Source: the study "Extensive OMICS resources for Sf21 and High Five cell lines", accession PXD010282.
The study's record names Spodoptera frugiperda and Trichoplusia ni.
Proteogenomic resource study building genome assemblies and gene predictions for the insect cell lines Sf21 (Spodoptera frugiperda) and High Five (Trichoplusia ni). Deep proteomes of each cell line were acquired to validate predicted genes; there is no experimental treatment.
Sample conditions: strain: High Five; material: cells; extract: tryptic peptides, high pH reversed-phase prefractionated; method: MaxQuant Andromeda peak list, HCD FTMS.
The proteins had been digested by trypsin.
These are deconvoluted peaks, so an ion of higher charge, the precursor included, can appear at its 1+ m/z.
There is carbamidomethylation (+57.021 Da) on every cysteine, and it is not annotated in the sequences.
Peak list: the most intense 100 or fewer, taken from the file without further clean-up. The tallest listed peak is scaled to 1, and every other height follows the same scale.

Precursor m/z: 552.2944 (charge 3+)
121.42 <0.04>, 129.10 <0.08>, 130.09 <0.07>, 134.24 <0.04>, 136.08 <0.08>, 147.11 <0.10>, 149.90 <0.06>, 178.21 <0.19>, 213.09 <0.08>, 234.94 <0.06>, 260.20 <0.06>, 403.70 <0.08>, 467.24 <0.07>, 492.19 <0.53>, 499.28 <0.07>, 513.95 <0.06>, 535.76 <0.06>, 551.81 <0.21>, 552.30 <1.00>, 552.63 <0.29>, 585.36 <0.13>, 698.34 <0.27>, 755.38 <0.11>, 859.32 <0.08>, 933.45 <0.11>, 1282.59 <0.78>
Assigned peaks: 1282.59 = b11 | 698.34 = b12^2+ | 585.36 = y5 | 933.45 = b8 | 147.11 = y1 | 213.09 = internal-PD | 129.10 = y1-18 | 130.09 = y1-17 | 535.76 = b9^2+ | 513.95 = y13^3+ | 260.20 = y2
Possible peptides:
  DERPQHAVHPDIIK 0.90
Modifications: none | Formula: C72H115N23O22 | Cleavages seen: 6 of 13 | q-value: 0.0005 | Source protein: tRNA-dihydrouridine(20) synthase [NAD(P)+]-like (LOC113501091, A0A7E5WCL7) | Precursor neutral mass: 1653.861 Da | Residues whose order the peaks leave open: E2-V8, P10-D11